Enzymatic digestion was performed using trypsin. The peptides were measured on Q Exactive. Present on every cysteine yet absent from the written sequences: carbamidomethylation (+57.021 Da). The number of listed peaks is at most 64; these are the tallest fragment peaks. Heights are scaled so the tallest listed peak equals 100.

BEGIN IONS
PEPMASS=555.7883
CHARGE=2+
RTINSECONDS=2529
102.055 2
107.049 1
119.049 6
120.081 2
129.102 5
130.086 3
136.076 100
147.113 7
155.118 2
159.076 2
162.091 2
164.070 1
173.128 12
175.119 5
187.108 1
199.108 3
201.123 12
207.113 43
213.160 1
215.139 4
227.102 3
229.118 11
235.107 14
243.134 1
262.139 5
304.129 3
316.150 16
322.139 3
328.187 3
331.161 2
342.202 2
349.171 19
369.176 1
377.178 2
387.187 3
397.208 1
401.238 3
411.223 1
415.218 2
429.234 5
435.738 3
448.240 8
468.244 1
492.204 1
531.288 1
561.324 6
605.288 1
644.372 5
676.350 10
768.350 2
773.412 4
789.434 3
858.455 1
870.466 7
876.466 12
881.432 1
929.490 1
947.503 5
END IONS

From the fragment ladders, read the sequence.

For precursor m/z 555.7883 and charge 2+: neutral mass 1109.562 Da.

The y series goes from the C-terminus, and its starting value is water plus a proton (19.018):
y1 147.113: +128.095 = K
y2 262.139: +115.026 = D
y3 349.171: +87.032 = S
y4 448.240: +99.069 = V
y5 561.324: +113.084 = L/I
y6 676.350: +115.026 = D
y7 789.434: +113.084 = L/I
y8 876.466: +87.032 = S
y9 947.503: +71.037 = A
From the final y ion to the whole peptide (MH+): 163.07 = Y

b ladder (N-terminus first), start = proton (1.007):
b2 235.107: +234.100 = a mass that would fit A + Y, or F + S, or H + P
b3 322.139: +87.032 = S

Spectrum assigned to YASIDLVSDK (calc. 1109.560 Da). These steps cannot tell L from I.

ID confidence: 99%
Marked peaks:
m/z 129.102: y1-H2O
m/z 130.086: y1-NH3
m/z 136.076: imm Y
m/z 147.113: y1
m/z 159.076: int. AS
m/z 173.128: int. SI-CO
m/z 187.108: int. VS
m/z 201.123: int. SI
m/z 207.113: a2
m/z 213.160: int. LV
m/z 229.118: int. ID
m/z 235.107: b2
m/z 262.139: y2
m/z 304.129: b3-H2O
m/z 316.150: int. SID
m/z 322.139: b3
m/z 328.187: int. DLV
m/z 331.161: y3-H2O
m/z 342.202: int. IDL
m/z 349.171: y3
m/z 387.187: int. ASID
m/z 415.218: int. DLVS
m/z 429.234: int. SIDL
m/z 448.240: y4
m/z 561.324: y5
m/z 676.350: y6
m/z 789.434: y7
m/z 858.455: y8-H2O
m/z 876.466: y8
m/z 929.490: y9-H2O
m/z 947.503: y9